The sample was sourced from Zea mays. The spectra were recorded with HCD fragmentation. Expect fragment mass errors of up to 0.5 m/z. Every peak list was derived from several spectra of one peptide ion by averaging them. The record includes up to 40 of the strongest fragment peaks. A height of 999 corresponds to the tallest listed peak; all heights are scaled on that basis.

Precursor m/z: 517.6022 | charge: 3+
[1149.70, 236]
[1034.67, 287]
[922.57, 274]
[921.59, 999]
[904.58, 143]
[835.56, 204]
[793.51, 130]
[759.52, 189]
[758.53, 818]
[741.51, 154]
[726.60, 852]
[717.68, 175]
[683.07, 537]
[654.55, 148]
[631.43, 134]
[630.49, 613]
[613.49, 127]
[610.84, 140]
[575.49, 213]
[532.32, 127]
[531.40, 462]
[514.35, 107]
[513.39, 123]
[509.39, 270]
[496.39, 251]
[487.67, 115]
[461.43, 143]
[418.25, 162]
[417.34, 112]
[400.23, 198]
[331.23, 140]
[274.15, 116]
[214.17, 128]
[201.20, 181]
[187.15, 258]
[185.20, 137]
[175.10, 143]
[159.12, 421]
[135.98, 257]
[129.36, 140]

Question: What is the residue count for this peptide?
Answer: It has 14 residues.

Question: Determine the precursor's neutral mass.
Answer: Taking the proton mass 1.00728 off the m/z and then multiplying by 3 gives 1549.785 Da.

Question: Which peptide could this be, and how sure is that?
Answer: VSGSADLYQVNNRK
Certainty: confident

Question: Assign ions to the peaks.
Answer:
y(3): 417.34
y(4): 531.40
y(5): 630.49
y(6): 758.53
y(7): 921.59
y(8): 1034.67
y(9): 1149.70
y(9)(2+): 575.49
y(10)(2+): 610.84
y(11)(2+): 654.55
y(12)(2+): 683.07
y(13)(2+): 726.60
b(2): 187.15
b(4): 331.23
b(8): 793.51
y(3)-17: 400.23
y(4)-18: 513.39
y(5)-17: 613.49
y(6)-17: 741.51
y(13)-18(2+): 717.68
a(2): 159.12
b(9)(2+) or y(7)(2+): 461.43
y(4) 13C: 532.32
y(5) 13C: 631.43
y(6) 13C: 759.52
y(7) 13C: 922.57

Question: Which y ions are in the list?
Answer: y3, y4, y5, y6, y7, y8, y9, y10, y11, y12 and y13.

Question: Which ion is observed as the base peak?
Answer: For m/z 921.59, the assignment is y(7): the last 7 residues (YQVNNRK), charge 1+.

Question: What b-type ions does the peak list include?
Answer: b2, b4 and b8.